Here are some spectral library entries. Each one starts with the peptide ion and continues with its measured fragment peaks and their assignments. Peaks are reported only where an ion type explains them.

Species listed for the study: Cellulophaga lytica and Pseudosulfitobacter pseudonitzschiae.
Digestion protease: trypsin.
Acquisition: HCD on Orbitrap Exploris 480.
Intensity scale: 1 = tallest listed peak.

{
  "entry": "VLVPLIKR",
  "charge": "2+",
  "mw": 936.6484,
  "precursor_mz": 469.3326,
  "peaks": [[175.12, 0.06, "y1"], [183.15, 0.02, "int(PL-CO)"], [185.16, 0.26, "a2"], [211.14, 0.02, "int(PL)"], [213.16, 0.53, "b2"], [312.23, 0.03, "b3"], [313.72, 0.35, "y5²⁺"], [363.26, 0.11, "y6²⁺"], [416.30, 0.05, "y3"], [529.38, 0.05, "y4"], [609.41, 0.03, "y5-NH3"], [626.44, 1.00, "y5"], [725.50, 0.26, "y6"], [838.59, 0.05, "y7"]]
}
ID confidence: very strong

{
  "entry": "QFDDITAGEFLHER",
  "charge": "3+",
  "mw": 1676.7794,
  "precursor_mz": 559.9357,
  "peaks": [[101.07, 0.13, "a1"], [102.06, 0.11, "immonium E"], [120.08, 0.41, "immonium F"], [145.10, 0.18, "int(TA-CO)"], [173.09, 0.12, "int(TA)"], [175.12, 0.14, "y1"], [187.07, 0.09, "int(GE)"], [221.11, 0.08, "y3²⁺"], [248.14, 0.20, "a2"], [259.11, 0.21, "b2-NH3"], [304.16, 0.17, "y2"], [351.19, 0.21, "y5²⁺"], [374.14, 0.19, "b3-NH3"], [406.71, 0.11, "y6-H2O²⁺"], [441.22, 0.59, "y3"], [444.22, 0.47, "y7²⁺"], [479.74, 0.46, "y8²⁺"], [488.18, 0.30, "b4-H2O"], [489.16, 0.27, "b4-NH3"], [530.27, 0.58, "y9²⁺"], [553.93, 0.30, "parent-H2O³⁺"], [554.31, 0.50, "y4"], [586.81, 0.10, "y10²⁺"], [601.26, 0.17, "b5-H2O"], [701.38, 0.58, "y5"], [701.84, 0.09, "y12²⁺"], [887.44, 1.00, "y7"], [958.48, 0.55, "y8"], [1059.52, 0.38, "y9"]]
}
ID confidence: very strong

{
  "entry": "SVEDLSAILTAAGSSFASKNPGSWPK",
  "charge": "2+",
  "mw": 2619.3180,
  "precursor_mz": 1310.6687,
  "peaks": [[244.17, 0.62, "y2"], [430.25, 0.29, "y3"], [431.18, 0.35, "b4"], [526.25, 0.20, "b5-H2O"], [544.26, 0.27, "b5"], [631.29, 0.19, "b6"], [671.35, 1.00, "y6"], [684.32, 0.76, "b7-H2O"], [702.33, 0.55, "b7"], [785.39, 0.48, "y7"], [797.40, 0.44, "b8-H2O"], [815.42, 0.65, "b8"], [910.49, 0.16, "b9-H2O"], [913.49, 0.15, "y8"], [928.50, 0.22, "b9"], [1000.52, 0.25, "y9"], [1011.54, 0.17, "b10-H2O"], [1029.55, 0.14, "b10"], [1071.56, 0.21, "y10"], [1082.57, 0.22, "b11-H2O"], [1218.62, 0.19, "y11"], [1301.67, 0.20, "parent-H2O²⁺"], [1302.17, 0.52, "parent-H2O²⁺ 13C"], [1305.66, 0.22, "y12"], [1392.69, 0.20, "y13"], [1449.71, 0.72, "y14"], [1520.75, 0.55, "y15"], [1591.79, 0.43, "y16"], [1692.85, 0.44, "y17"], [1805.93, 0.37, "y18"]]
}
ID confidence: very strong